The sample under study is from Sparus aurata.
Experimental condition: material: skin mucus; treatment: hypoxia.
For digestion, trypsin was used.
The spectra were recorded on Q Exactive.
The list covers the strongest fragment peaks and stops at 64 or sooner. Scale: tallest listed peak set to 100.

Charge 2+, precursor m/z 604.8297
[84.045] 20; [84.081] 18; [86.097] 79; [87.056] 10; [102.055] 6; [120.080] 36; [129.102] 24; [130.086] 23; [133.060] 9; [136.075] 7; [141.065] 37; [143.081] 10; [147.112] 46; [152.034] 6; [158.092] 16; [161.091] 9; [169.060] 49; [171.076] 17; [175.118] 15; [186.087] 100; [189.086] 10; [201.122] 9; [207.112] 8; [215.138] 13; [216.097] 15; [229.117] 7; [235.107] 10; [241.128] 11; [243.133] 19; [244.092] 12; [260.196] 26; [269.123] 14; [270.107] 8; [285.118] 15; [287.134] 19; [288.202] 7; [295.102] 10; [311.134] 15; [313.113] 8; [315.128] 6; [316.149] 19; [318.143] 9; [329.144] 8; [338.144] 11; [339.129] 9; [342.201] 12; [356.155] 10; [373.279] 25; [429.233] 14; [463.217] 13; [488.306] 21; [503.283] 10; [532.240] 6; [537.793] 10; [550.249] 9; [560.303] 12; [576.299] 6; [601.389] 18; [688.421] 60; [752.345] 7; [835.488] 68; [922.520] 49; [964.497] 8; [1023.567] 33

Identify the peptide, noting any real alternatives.
#1 ANTSFSLDLLK: near certain

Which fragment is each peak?
m/z 84.081: imm(K-NH3)
m/z 86.097: imm(L/I)
m/z 87.056: imm(N)
m/z 120.080: imm(F)
m/z 129.102: y1-H2O
m/z 130.086: y1-NH3
m/z 147.112: y1
m/z 158.092: a2
m/z 161.091: internal TS-CO
m/z 169.060: b2-NH3
m/z 171.076: internal TS-H2O
m/z 186.087: b2
m/z 189.086: internal TS
m/z 201.122: internal SL
m/z 207.112: internal SF-CO
m/z 216.097: internal NT
m/z 229.117: internal LD
m/z 235.107: internal SF
m/z 260.196: y2
m/z 269.123: b3-H2O
m/z 270.107: b3-NH3
m/z 287.134: b3
m/z 316.149: internal SLD
m/z 342.201: internal LDL
m/z 356.155: b4-H2O
m/z 373.279: y3
m/z 429.233: internal SLDL
m/z 463.217: internal FSLD
m/z 488.306: y4
m/z 503.283: y9-H2O^2+
m/z 560.303: y10-H2O^2+
m/z 601.389: y5
m/z 688.421: y6
m/z 835.488: y7
m/z 922.520: y8
m/z 1023.567: y9

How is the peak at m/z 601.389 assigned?
At m/z 601.389: y5, corresponding to the last 5 residues (LDLLK), charge 1+.

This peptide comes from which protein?
Serpin B6 (LOC115569722, A0A671Z2S3), residues 10 to 20.

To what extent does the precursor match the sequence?
Theoretical m/z 604.8297; mass error 0.0 ppm.

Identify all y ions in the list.
y1, y2, y3, y4, y5, y6, y7, y8 and y9.